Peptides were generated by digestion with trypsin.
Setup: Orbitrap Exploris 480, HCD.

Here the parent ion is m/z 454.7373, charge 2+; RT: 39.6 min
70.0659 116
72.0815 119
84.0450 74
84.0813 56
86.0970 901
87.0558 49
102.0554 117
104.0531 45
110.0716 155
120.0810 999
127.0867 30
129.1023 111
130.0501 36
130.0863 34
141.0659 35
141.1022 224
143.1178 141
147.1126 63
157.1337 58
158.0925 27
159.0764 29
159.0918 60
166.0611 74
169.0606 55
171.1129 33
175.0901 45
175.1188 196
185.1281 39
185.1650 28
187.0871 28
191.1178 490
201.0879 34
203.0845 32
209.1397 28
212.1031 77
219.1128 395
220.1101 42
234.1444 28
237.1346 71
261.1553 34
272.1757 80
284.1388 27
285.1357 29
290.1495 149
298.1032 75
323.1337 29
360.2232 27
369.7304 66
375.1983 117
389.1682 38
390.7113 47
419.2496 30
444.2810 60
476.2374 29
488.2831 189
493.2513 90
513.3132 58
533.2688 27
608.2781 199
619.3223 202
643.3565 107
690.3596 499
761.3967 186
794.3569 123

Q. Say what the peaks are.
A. 175.1188 -> y1 | 375.1983 -> y3 | 488.2831 -> y4 | 619.3223 -> y5 | 690.3596 -> y6 | 761.3967 -> y7 | 219.1128 -> b2 | 290.1495 -> b3 | 158.0925 -> y1-NH3 | 191.1178 -> a2 | 157.1337 -> internal-LA-CO | 175.0901 -> internal-AM-CO | 185.1281 -> internal-LA | 201.0879 -> internal-AE | 203.0845 -> internal-AM | 84.0450 -> E-H2O immonium | 86.0970 -> L/I immonium | 102.0554 -> E immonium | 104.0531 -> M immonium | 120.0810 -> F immonium

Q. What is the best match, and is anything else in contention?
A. FAAMLAER [high]

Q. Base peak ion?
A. It is F immonium at m/z 120.0810: the immonium ion of phenylalanine.

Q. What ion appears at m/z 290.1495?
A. The signal at m/z 290.1495 is annotated b3: the first 3 residues (FAA), charge 1+.

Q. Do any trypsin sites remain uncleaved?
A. No missed cleavages.